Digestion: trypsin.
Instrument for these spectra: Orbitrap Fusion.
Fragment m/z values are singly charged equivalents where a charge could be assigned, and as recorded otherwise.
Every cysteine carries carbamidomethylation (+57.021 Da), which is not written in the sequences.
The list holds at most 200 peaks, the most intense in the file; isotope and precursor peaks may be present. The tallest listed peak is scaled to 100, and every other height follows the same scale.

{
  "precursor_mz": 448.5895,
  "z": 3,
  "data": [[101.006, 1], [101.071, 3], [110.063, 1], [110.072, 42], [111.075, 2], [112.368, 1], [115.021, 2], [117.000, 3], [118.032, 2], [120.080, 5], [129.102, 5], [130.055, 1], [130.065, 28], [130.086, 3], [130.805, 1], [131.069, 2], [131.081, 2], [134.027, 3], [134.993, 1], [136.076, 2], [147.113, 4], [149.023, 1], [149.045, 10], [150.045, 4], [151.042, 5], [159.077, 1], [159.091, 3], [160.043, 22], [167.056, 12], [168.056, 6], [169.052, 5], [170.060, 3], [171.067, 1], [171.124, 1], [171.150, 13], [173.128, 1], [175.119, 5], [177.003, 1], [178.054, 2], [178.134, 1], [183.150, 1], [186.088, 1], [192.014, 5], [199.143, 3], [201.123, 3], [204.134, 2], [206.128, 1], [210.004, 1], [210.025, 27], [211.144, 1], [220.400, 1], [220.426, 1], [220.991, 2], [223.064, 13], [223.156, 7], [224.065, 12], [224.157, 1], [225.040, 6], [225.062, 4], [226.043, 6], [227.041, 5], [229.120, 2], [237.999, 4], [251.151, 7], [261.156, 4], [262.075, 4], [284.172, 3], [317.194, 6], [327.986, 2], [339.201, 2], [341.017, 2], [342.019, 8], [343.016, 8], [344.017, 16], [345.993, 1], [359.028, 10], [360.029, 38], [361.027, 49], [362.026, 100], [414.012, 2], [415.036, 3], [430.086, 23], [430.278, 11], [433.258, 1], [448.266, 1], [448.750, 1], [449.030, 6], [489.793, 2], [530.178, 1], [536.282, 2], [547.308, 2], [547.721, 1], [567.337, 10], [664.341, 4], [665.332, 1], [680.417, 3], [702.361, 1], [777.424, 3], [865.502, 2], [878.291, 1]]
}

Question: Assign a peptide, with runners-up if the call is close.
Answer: {"HLDLGQLHLAAR": "99%"}

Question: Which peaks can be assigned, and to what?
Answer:
* 110.072 = imm. H
* 430.278 = y4
* 567.337 = y5
* 251.151 = b2
* 223.156 = a2
* 317.194 = y3
* 175.119 = y1
* 664.341 = b6
* 777.424 = b7
* 284.172 = y5^2
* 680.417 = y6
* 101.071 = imm. Q
* 865.502 = y8
* 536.282 = b5
* 489.793 = y9^2
* 547.308 = y10^2
* 111.075 = imm. H isotope
* 433.258 = y8^2